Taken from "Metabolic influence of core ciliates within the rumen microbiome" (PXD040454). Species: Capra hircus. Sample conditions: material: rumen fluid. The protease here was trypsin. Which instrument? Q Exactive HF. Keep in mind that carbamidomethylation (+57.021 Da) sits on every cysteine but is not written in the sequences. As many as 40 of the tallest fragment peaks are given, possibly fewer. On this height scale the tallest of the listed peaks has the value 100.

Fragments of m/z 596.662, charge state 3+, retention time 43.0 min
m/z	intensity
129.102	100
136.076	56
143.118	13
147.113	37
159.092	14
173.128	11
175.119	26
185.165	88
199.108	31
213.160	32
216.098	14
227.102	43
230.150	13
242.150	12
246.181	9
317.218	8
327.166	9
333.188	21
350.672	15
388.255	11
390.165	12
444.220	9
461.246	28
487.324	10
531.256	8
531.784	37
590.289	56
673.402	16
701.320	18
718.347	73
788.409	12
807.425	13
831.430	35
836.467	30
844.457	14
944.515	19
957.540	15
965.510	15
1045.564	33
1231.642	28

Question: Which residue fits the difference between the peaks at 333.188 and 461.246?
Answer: Observed 128.058, residue mass 128.059, matched to glutamine (Q).

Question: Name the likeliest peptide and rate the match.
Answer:
#1 VLDTKWTLLQEQGTR (prob. 99%)

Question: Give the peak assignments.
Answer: {"a2": 185.165, "y6": 718.347, "y5": 590.289, "y7": 831.430, "y9": 1045.564, "b2": 213.160, "y10": 1231.642, "y4": 461.246, "y1": 175.119, "y3": 333.188, "y8": 944.515, "y6-NH3": 701.320, "b8": 957.540, "y6-H2O 2+": 350.672, "imm(W)": 159.092, "b7": 844.457, "int. TK": 230.150, "b14 2+": 807.425, "y13 2+": 788.409, "int. LQ": 242.150, "y4-NH3": 444.220, "int. DTKW": 531.256}

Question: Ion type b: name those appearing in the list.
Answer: b2, b7, b8 and b14.

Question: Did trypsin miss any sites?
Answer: Missed sites: 1, after K5.

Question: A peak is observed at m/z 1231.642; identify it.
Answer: The ion y10 accounts for m/z 1231.642: the last 10 residues (WTLLQEQGTR), charge 1+.